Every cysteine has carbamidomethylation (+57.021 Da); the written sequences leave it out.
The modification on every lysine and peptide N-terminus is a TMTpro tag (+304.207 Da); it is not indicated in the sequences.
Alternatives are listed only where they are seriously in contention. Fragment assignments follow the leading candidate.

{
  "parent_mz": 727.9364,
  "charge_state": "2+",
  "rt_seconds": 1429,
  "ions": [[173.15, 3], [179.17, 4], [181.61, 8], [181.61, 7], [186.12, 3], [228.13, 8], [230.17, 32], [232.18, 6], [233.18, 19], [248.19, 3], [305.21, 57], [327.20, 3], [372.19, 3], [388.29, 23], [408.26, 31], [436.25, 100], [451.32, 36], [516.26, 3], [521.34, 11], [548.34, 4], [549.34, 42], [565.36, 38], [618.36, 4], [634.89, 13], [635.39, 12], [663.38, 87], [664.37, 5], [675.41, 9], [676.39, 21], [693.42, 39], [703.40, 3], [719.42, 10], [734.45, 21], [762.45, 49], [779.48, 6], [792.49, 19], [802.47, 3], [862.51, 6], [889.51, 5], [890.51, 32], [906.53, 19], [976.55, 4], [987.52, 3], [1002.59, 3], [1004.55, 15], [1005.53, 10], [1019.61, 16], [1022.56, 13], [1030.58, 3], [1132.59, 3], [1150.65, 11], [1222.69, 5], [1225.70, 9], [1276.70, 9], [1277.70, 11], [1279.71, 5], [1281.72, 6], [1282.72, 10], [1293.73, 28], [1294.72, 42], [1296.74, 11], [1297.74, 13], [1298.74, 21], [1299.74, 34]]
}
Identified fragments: 228.13: int. LN, 305.21: cleaved tag, 327.20: int. LNV, 408.26: a1+, 436.25: b1+, 451.32: y1+, 521.34: a2+, 548.34: y2-NH3+, 549.34: b2+, 565.36: y2+, 635.39: a3+, 663.38: b3+, 675.41: y3-H2O+, 676.39: y3-NH3+, 693.42: y3+, 719.42: precursor-NH3++, 734.45: a4+, 762.45: b4+, 792.49: y4+, 862.51: a5+, 889.51: y5-NH3+, 890.51: b5+, 906.53: y5+, 976.55: a6+, 987.52: b6-NH3+, 1002.59: y6-NH3+, 1004.55: b6+, 1019.61: y6+
Sequence: MLNVQNK
Posterior probability: 99%
Other contenders: nothing close
PTMs: only the fixed ones | Chemical formula: C51[13C]14H113N13[15N]4O17S | Precursor error: +0.7 ppm | Explained intensity: 64% | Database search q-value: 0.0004 | Observed mass: 1453.858 Da | Peptide ends: one end was not made by the enzyme | Stretches of unproven order: none

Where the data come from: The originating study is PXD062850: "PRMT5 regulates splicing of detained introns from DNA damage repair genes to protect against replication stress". Biological source: Homo sapiens. Recorded for this sample: material: Merkel cell carcinoma cells. The proteins had been digested by trypsin. The fragmentation method was HCD, and the measurements were made on Orbitrap Eclipse.